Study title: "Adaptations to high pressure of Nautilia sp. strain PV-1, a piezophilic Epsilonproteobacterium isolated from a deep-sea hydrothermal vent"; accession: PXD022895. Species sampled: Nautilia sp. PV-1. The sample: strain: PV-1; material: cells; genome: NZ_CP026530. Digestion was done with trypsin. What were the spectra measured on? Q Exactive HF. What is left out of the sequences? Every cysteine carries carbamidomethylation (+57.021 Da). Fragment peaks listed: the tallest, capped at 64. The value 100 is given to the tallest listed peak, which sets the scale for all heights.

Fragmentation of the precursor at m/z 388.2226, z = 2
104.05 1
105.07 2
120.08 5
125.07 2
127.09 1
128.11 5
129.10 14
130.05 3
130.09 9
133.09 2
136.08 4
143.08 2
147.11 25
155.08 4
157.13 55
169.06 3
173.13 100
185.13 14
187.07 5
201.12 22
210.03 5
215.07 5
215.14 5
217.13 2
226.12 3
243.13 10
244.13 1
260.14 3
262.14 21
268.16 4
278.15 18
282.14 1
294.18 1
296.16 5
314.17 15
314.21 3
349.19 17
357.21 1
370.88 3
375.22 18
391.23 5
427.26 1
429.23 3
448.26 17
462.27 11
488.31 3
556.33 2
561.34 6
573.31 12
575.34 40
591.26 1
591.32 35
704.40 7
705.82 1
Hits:
1. ALELAMK (prob. 0.99)
PTMs: none; Elemental formula: C34H62N8O10S; Theoretical neutral mass: 774.4310 Da; Backbone bonds with an ion: 6 of 6; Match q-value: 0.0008; Precursor neutral mass: 774.431 Da
Interpreted peaks:
104.05 1 imm M
105.07 2 none
120.08 5 none
125.07 2 none
127.09 1 none
128.11 5 none
129.10 14 y1-H2O
130.05 3 none
130.09 9 y1-NH3
133.09 2 none
136.08 4 none
143.08 2 none
147.11 25 y1
155.08 4 none
157.13 55 a2
169.06 3 none
173.13 100 none
185.13 14 b2
187.07 5 none
201.12 22 none
210.03 5 none
215.07 5 none
215.14 5 none
217.13 2 none
226.12 3 none
243.13 10 none
244.13 1 none
260.14 3 y2-H2O
262.14 21 none
268.16 4 none
278.15 18 y2
282.14 1 none
294.18 1 none
296.16 5 y5 2+
314.17 15 b3
314.21 3 none
349.19 17 y3
357.21 1 none
370.88 3 none
375.22 18 none
391.23 5 none
427.26 1 b4
429.23 3 none
448.26 17 none
462.27 11 y4
488.31 3 none
556.33 2 none
561.34 6 none
573.31 12 y5-H2O
575.34 40 none
591.26 1 none
591.32 35 y5
704.40 7 y6
705.82 1 none